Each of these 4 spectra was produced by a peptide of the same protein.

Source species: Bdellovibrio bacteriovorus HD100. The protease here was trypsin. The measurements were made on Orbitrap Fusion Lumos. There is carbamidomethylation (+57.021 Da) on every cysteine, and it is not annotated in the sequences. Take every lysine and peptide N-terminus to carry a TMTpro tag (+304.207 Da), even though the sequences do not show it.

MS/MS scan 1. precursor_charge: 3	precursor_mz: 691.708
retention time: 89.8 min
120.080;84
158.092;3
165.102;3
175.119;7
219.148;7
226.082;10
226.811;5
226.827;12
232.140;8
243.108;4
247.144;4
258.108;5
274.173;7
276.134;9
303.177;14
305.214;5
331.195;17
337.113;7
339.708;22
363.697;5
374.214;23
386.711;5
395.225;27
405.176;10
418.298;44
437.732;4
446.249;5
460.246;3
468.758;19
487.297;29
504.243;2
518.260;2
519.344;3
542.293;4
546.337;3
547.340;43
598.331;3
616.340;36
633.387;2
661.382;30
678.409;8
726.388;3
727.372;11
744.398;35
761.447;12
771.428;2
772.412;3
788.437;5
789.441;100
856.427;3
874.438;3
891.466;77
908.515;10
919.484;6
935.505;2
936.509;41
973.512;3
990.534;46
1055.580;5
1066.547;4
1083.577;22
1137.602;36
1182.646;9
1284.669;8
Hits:
#1 LENQFFVFQEIAAGR: 0.99
Interpreted peaks: 175.119 (y1), 232.140 (y2), 303.177 (y3), 374.214 (y4), 487.297 (y5), 616.340 (y6), 744.398 (y7), 891.466 (y8), 990.534 (y9), 1137.602 (y10), 1284.669 (y11), 418.298 (b1), 547.340 (b2), 661.382 (b3), 789.441 (b4), 936.509 (b5), 1083.577 (b6), 1182.646 (b7), 158.092 (y1-NH3), 598.331 (y6-H2O), 726.388 (y7-H2O), 727.372 (y7-NH3), 363.697 (y7-H2O²⁺), 874.438 (y8-NH3), 973.512 (y9-NH3), 771.428 (b4-H2O), 772.412 (b4-NH3), 919.484 (b5-NH3), 1066.547 (b6-NH3), 519.344 (a2), 633.387 (a3), 761.447 (a4), 908.515 (a5), 1055.580 (a6), 219.148 (int(FV-CO)), 243.108 (int(NQ)), 247.144 (int(FV)), 258.108 (int(QE)), 276.134 (int(QF)), 405.176 (int(FQE)), 504.243 (int(VFQE)), 518.260 (int(FQEI)), 120.080 (immonium F), 305.214 (cleaved tag)

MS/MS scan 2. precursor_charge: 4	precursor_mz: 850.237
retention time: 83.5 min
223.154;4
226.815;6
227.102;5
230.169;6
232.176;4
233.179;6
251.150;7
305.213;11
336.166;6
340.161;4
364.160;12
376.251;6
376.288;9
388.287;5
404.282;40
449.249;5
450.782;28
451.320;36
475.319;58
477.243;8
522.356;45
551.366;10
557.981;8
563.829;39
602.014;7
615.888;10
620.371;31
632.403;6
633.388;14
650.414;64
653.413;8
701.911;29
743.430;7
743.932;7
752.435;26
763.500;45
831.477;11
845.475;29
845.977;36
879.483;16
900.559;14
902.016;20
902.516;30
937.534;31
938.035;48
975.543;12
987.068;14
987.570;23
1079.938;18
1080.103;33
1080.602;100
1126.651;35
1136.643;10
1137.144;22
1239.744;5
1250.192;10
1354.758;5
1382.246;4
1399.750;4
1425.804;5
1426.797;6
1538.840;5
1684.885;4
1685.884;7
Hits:
#1 VAPPKEGDTWLAVADLPEHLQAK: 0.99
Interpreted peaks: 451.320 (y1), 522.356 (y2), 650.414 (y3), 763.500 (y4), 900.559 (y5), 450.782 (y5²⁺), 1126.651 (y7), 563.829 (y7²⁺), 1239.744 (y8), 620.371 (y8²⁺), 1354.758 (y9), 1425.804 (y10), 404.282 (b1), 475.319 (b2), 551.366 (b5²⁺), 615.888 (b6²⁺), 701.911 (b8²⁺), 752.435 (b9²⁺), 845.475 (b10²⁺), 902.016 (b11²⁺), 937.534 (b12²⁺), 987.068 (b13²⁺), 1080.103 (b15²⁺), 1136.643 (b16²⁺), 632.403 (y3-H2O), 633.388 (y3-NH3), 743.430 (b9-H2O²⁺), 376.288 (a1), 845.977 (precursor-NH3⁴⁺), 223.154 (int(HL-CO)), 227.102 (int(PE)), 251.150 (int(HL)), 364.160 (int(PEH)), 477.243 (int(LPEH)), 305.213 (cleaved tag), 743.932 (b9-H2O²⁺+i), 902.516 (b11²⁺+i), 938.035 (b12²⁺+i), 987.570 (b13²⁺+i), 1137.144 (b16²⁺+i), 1426.797 (y10+i)

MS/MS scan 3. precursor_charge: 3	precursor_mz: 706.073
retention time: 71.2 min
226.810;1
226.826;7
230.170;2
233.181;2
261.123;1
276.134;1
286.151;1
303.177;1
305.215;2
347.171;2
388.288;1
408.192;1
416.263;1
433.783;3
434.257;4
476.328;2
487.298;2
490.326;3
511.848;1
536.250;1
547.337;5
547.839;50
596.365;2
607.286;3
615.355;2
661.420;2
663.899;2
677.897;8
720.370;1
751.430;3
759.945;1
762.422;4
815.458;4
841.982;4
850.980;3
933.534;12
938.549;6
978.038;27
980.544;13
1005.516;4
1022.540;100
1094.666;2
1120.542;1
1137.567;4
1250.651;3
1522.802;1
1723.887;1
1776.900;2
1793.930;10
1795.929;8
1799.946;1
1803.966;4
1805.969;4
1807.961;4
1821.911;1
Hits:
#1 EKLDPYFQALQR: 0.99
Interpreted peaks: 303.177 (y2), 416.263 (y3), 487.298 (y4), 615.355 (y5), 762.422 (y6), 1022.540 (y8), 1137.567 (y9), 1250.651 (y10), 841.982 (y11²⁺), 434.257 (b1), 433.783 (b2²⁺), 490.326 (b3²⁺), 1094.666 (b4), 547.839 (b4²⁺), 596.365 (b5²⁺), 677.897 (b6²⁺), 751.430 (b7²⁺), 815.458 (b8²⁺), 850.980 (b9²⁺), 286.151 (y2-NH3), 1005.516 (y8-NH3), 1120.542 (y9-NH3), 261.123 (int(PY)), 276.134 (int(FQ)), 347.171 (int(FQA)), 408.192 (int(PYF)), 536.250 (int(PYFQ)), 607.286 (int(PYFQA)), 661.420 (int(KLD)), 720.370 (int(PYFQAL)), 305.215 (cleaved tag)

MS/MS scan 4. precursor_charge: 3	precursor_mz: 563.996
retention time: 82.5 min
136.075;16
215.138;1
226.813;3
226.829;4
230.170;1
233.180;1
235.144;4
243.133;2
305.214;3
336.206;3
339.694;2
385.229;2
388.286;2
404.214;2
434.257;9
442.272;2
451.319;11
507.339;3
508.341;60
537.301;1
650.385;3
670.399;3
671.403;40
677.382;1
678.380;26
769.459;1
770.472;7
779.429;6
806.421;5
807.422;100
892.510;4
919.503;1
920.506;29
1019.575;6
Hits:
#1 EMLEIVYGK: 0.99
Interpreted peaks: 451.319 (y1), 508.341 (y2), 671.403 (y3), 336.206 (y3²⁺), 770.472 (y4), 434.257 (b1), 678.380 (b3), 807.422 (b4), 920.506 (b5), 1019.575 (b6), 537.301 (a2), 650.385 (a3), 779.429 (a4), 892.510 (a5), 215.138 (int(LE-CO)), 243.133 (int(LE)), 136.075 (immonium Y), 305.214 (cleaved tag)

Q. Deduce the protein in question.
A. Probable cytochrome C-type biogenesis protein (Bd1606, Q6MMM1).

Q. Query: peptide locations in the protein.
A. EMLEIVYGK (45-53), EKLDPYFQALQR (127-138), LENQFFVFQEIAAGR (139-153), VAPPKEGDTWLAVADLPEHLQAK (157-179).

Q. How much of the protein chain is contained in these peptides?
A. 11% of the sequence (59 out of 546 residues).